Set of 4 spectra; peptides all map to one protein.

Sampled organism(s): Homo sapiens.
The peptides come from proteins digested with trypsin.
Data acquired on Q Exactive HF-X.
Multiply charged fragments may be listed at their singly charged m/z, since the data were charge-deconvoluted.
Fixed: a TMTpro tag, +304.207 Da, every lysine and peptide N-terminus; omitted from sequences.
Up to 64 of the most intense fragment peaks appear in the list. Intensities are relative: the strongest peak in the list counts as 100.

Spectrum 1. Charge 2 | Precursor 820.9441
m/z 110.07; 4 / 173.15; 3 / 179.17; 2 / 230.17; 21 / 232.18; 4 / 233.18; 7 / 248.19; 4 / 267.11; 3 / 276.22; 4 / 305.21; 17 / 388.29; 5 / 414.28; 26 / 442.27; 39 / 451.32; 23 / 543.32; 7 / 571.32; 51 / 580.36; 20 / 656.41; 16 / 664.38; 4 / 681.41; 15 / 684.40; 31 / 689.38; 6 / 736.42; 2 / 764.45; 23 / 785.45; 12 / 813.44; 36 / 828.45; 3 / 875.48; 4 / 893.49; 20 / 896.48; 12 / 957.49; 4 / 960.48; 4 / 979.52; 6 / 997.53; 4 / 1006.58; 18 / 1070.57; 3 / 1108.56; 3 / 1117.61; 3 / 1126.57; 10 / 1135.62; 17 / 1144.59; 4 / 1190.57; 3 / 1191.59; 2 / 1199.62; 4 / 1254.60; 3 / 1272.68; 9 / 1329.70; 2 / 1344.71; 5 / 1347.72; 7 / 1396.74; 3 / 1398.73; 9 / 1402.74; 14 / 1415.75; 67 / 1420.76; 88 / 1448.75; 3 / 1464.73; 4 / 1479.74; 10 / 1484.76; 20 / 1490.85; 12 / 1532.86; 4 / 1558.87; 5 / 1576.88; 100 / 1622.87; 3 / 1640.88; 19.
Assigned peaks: [(451.32, "y1 +K"), (580.36, "y2 +E"), (681.41, "y3 +T"), (828.45, "y4 +M[Oxidation]"), (957.49, "y5 +E"), (1070.57, "y6 +I"), (1199.62, "y7 +E"), (442.27, "b1 +H"), (571.32, "b2 +E"), (684.40, "b3 +I"), (813.44, "b4 +E"), (960.48, "b5 +M[Oxidation]"), (1190.57, "b7 +TE"), (664.38, "y3-NH3"), (764.45, "y4-CH4SO"), (893.49, "y5-CH4SO"), (1006.58, "y6-CH4SO"), (1135.62, "y7-CH4SO"), (896.48, "b5-CH4SO"), (997.53, "b6-CH4SO"), (1126.57, "b7-CH4SO"), (414.28, "a1"), (543.32, "a2"), (656.41, "a3"), (785.45, "a4"), (1640.88, "precursor"), (110.07, "imm H"), (305.21, "intact tag")]
Candidate: HEIEM[Oxidation]TEK
Confidence in the match: 99%

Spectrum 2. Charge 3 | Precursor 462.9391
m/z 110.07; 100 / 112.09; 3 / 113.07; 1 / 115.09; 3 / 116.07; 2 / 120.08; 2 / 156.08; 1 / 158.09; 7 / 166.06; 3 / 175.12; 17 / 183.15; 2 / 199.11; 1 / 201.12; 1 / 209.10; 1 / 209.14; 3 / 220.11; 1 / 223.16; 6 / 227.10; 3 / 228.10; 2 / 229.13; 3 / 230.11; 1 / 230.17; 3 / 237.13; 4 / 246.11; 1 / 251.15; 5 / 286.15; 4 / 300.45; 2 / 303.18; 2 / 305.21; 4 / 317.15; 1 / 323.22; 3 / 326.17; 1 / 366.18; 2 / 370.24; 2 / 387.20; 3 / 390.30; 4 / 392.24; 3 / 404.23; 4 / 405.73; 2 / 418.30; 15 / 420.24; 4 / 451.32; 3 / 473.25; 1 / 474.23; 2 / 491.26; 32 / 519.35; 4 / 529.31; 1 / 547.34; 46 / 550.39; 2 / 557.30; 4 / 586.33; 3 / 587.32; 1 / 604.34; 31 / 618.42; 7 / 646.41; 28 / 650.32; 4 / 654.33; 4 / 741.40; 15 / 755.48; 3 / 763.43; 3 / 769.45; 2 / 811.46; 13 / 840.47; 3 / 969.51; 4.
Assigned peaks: [(175.12, "y1 +R"), (303.18, "y3 +GA"), (404.23, "y4 +T"), (491.26, "y5 +S"), (604.34, "y6 +L"), (741.40, "y7 +H"), (840.47, "y8 +V"), (969.51, "y9 +E"), (418.30, "b1 +L"), (547.34, "b2 +E"), (646.41, "b3 +V"), (392.24, "b4++ +H"), (158.09, "y1-NH3"), (229.13, "y2-NH3"), (286.15, "y3-NH3"), (387.20, "y4-NH3"), (473.25, "y5-H2O"), (474.23, "y5-NH3"), (586.33, "y6-H2O"), (587.32, "y6-NH3"), (390.30, "a1"), (519.35, "a2"), (618.42, "a3"), (201.12, "internal-LS"), (209.14, "internal-VH-CO"), (223.16, "internal-HL-CO"), (228.10, "internal-STG-H2O"), (230.11, "internal-TGA"), (237.13, "internal-VH"), (246.11, "internal-STG"), (251.15, "internal-HL"), (317.15, "internal-STGA"), (366.18, "internal-EVH"), (110.07, "imm H"), (112.09, "imm R-NH3"), (305.21, "intact tag")]
Candidate: LEVHLSTGAR
Confidence in the match: 99%

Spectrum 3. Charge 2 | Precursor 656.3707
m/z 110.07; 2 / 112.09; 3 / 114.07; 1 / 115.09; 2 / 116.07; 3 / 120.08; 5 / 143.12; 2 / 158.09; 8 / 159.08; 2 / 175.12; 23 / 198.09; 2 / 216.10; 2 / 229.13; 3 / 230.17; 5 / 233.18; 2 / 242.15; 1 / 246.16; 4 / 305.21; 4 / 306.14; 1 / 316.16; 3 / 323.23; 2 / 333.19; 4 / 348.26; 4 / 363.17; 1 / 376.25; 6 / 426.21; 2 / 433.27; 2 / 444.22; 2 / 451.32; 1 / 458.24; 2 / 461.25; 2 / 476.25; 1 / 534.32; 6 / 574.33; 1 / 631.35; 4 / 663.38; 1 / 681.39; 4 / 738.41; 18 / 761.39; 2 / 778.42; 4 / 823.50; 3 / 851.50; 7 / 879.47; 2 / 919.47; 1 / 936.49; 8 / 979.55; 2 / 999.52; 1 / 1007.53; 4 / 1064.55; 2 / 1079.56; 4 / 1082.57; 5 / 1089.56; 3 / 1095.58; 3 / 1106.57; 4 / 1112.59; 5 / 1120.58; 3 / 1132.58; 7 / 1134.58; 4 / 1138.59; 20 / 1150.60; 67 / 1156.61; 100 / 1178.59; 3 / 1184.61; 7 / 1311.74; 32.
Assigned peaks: [(175.12, "y1 +R"), (246.16, "y2 +A"), (333.19, "y3 +S"), (461.25, "y4 +Q"), (574.33, "y5 +L"), (631.35, "y6 +G"), (778.42, "y7 +F"), (879.47, "y8 +T"), (936.49, "y9 +G"), (376.25, "b1 +A"), (433.27, "b2 +G"), (534.32, "b3 +T"), (681.39, "b4 +F"), (738.41, "b5 +G"), (851.50, "b6 +L"), (979.55, "b7 +Q"), (158.09, "y1-NH3"), (229.13, "y2-NH3"), (316.16, "y3-NH3"), (444.22, "y4-NH3"), (761.39, "y7-NH3"), (919.47, "y9-NH3"), (663.38, "b4-H2O"), (348.26, "a1"), (823.50, "a6"), (1311.74, "precursor"), (306.14, "internal-GTF"), (363.17, "internal-GTFG"), (112.09, "imm R-NH3"), (120.08, "imm F"), (305.21, "intact tag")]
Candidate: AGTFGLQSAR
Confidence in the match: 99%

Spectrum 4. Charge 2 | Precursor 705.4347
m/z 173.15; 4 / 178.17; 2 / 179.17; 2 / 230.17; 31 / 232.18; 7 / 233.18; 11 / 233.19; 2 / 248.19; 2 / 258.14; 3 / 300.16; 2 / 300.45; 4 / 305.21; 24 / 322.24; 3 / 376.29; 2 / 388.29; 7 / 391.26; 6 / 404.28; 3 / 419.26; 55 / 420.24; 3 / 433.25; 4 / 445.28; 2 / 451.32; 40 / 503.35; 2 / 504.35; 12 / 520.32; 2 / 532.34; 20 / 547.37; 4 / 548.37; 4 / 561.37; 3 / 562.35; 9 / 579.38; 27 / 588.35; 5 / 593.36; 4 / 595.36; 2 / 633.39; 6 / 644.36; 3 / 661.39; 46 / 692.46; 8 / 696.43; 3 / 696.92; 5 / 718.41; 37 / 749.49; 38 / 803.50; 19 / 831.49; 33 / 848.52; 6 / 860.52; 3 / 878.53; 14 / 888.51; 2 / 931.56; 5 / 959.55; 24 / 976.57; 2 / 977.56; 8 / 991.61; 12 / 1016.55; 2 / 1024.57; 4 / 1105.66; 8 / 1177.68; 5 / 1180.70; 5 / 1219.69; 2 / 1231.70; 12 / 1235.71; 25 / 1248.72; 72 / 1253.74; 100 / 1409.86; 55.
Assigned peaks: [(451.32, "y1 +K"), (579.38, "y2 +Q"), (692.46, "y3 +L"), (749.49, "y4 +G"), (878.53, "y5 +E"), (991.61, "y6 +L"), (419.26, "b1 +N"), (532.34, "b2 +L"), (661.39, "b3 +E"), (718.41, "b4 +G"), (831.49, "b5 +L"), (959.55, "b6 +Q"), (561.37, "y2-H2O"), (562.35, "y2-NH3"), (860.52, "y5-H2O"), (644.36, "b3-NH3"), (391.26, "a1"), (504.35, "a2"), (633.39, "a3"), (803.50, "a5"), (931.56, "a6"), (696.43, "precursor-H2O++"), (696.92, "precursor-NH3++"), (1409.86, "precursor"), (300.16, "internal-LEG"), (305.21, "intact tag")]
Candidate: NLEGLQK
Confidence in the match: 99%

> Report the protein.
Laminin subunit alpha-2 (LAMA2, P24043).